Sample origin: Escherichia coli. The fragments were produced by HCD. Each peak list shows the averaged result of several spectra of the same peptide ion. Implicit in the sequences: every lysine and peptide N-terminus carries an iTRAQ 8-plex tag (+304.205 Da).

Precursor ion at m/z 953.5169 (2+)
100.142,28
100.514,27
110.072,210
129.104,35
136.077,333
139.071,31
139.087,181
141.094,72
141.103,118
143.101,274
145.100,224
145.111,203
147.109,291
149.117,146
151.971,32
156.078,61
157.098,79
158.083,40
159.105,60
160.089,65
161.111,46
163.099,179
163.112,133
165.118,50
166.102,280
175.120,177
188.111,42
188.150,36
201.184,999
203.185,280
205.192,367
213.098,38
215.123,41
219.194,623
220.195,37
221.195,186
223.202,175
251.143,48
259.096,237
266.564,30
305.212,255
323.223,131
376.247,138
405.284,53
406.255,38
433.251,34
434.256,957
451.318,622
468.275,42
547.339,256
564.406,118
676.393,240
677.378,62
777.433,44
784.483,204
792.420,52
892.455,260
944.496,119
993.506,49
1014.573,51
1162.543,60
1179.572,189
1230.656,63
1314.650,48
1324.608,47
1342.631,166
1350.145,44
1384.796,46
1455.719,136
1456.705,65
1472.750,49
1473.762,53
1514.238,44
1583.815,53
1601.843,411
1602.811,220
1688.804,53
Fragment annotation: 451.318 y(1), 564.406 y(2), 784.483 y(4), 1014.573 y(6), 1230.656 y(8), 434.256 b(1), 547.339 b(2), 676.393 b(3), 777.433 b(4), 892.455 b(5), 993.506 b(6), 1179.572 b(8), 1342.631 b(9), 1455.719 b(10), 1324.608 b(9)-H2O, 406.255 a(1), 1314.650 a(9), 136.077 Y immonium, 305.212 cleaved tag, 1456.705 b(10) M+1
Proposed peptide: EIETDTEGYLK - 99%
Chemical formula: C70[13C]14H136N18[15N]2O29 | Calculated mass: 1905.0192 Da | Intensity explained: 35% | Backbone bonds with an ion: 10 of 10